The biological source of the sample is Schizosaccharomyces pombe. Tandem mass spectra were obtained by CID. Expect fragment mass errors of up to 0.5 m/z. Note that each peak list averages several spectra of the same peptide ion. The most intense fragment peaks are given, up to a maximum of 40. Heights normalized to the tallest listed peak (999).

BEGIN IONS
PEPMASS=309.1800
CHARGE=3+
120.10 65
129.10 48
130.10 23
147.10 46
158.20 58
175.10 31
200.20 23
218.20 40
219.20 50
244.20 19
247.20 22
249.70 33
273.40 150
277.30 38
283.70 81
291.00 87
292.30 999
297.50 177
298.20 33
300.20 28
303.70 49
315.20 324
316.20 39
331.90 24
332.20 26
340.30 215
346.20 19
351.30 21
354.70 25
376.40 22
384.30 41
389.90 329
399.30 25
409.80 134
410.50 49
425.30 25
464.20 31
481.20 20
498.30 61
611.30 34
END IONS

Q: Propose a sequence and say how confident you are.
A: FVHNLPAK
Confidence: firm

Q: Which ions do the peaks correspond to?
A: y1 at 147.10 | y2 at 218.20 | y3 at 315.20 | y6²⁺ at 340.30 | y7²⁺ at 389.90 | b2 at 247.20 | b3 at 384.30 | b4 at 498.30 | b4²⁺ at 249.70 | b5 at 611.30 | b6²⁺ at 354.70 | y1-H2O at 129.10 | y2-H2O at 200.20 | a2 at 219.20 | b5-H2O²⁺ or b5-NH3²⁺ at 297.50

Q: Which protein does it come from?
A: Large ribosomal subunit protein eL33B (rpl35a, Q9USG6), residues 86 to 93.

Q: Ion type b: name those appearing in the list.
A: b2, b3, b4, b5 and b6.